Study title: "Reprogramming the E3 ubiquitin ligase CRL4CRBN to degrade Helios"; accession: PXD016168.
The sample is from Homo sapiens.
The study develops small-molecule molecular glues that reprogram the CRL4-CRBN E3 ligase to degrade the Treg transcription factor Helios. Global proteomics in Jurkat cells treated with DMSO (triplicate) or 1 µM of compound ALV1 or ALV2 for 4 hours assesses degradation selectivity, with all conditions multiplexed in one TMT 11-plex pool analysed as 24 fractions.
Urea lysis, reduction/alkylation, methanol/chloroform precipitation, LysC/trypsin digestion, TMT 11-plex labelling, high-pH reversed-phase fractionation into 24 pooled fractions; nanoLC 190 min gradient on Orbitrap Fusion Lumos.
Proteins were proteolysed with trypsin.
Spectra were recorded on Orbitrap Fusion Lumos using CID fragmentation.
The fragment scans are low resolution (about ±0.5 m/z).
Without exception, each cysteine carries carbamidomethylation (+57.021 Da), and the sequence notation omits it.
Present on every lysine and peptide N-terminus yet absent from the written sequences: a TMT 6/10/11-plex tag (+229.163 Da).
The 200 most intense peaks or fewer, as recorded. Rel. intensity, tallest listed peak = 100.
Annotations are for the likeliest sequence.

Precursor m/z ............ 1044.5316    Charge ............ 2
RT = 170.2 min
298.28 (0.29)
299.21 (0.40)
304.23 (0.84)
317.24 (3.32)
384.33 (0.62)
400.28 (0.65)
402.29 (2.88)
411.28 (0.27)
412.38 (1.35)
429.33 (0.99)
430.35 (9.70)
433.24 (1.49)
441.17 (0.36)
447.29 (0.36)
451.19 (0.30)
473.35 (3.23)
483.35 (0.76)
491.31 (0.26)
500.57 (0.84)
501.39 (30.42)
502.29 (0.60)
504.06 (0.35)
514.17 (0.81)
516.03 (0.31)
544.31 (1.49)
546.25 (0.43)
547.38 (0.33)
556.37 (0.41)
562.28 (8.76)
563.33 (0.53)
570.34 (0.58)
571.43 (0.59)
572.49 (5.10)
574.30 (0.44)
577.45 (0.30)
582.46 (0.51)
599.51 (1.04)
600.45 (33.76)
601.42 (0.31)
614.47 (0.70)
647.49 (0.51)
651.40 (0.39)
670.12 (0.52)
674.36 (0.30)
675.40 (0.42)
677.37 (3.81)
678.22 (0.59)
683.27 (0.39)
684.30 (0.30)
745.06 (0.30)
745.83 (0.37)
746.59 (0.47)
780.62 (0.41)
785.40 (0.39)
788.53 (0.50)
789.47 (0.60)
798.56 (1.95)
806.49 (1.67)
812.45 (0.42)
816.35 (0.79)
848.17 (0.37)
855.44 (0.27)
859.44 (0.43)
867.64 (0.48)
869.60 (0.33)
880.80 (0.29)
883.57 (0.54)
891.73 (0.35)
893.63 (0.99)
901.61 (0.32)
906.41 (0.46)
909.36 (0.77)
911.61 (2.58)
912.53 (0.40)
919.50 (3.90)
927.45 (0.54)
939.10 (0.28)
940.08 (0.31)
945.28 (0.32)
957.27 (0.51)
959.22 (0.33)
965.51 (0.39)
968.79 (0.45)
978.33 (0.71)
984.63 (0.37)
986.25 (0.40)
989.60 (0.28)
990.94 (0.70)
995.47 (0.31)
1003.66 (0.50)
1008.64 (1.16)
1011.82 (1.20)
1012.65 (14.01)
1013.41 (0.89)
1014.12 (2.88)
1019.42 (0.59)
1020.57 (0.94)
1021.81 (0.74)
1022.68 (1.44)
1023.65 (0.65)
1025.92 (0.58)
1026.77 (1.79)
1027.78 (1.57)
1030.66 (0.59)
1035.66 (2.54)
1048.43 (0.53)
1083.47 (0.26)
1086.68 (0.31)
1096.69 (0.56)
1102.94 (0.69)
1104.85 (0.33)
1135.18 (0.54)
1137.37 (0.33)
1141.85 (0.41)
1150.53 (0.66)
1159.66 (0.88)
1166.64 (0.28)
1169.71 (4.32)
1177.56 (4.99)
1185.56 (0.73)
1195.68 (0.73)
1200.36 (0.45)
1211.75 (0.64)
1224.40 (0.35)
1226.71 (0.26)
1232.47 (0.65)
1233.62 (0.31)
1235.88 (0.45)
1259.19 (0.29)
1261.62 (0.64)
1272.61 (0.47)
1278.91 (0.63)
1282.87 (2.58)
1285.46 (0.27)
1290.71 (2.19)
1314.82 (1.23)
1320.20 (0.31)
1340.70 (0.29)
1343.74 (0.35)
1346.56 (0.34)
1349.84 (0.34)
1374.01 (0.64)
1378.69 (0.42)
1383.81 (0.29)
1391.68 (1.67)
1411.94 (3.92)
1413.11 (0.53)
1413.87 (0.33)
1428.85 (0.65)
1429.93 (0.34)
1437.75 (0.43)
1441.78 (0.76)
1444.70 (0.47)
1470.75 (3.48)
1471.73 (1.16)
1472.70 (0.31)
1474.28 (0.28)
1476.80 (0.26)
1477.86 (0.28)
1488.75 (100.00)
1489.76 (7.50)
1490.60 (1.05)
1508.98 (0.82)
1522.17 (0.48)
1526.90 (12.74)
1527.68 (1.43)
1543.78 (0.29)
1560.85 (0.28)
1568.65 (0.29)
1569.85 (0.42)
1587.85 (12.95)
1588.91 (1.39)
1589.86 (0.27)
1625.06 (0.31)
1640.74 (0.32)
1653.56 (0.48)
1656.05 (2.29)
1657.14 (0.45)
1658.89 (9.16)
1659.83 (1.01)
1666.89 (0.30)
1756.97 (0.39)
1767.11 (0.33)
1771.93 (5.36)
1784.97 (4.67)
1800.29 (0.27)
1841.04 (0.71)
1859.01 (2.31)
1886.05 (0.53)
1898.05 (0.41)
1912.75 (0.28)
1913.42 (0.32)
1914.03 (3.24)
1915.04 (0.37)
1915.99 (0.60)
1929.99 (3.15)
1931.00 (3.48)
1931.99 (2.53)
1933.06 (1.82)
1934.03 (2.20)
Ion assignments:
1488.75 y(12)
600.45 b(4)
501.39 b(3)
1012.65 a(8)
1587.85 y(13)
1526.90 b(12)
430.35 b(2)
1658.89 y(14)
562.28 y(4)
1489.76 y(12)+i
1771.93 y(15)
572.49 a(4)
1177.56 y(9)
1784.97 b(14)
1169.71 b(9)
1411.94 b(11)
919.50 y(7)
677.37 y(5)
1470.75 y(12)-18
317.24 b(1)
1914.03 b(15)
473.35 a(3)
402.29 a(2)
1282.87 b(10)
911.61 b(7)
1035.66 prec-18(2+)
1656.05 b(13)
1290.71 y(10)
1588.91 y(13)+i
1659.83 y(14)+i
502.29 b(3)+i
678.22 y(5)+i
563.33 y(4)+i
1413.11 b(11)+i
1657.14 b(13)+i
912.53 b(7)+i
1915.04 b(15)+i
601.42 b(4)+i
Candidate: SLAVPTIEELEDEEER
Est. probability: 99%
Also possible: none found
Elemental formula: C86[13C]4H147N20[15N]O35
Theoretical neutral mass: 2087.0473 Da
Precursor error: +0.6 ppm
Share of listed intensity explained: 75%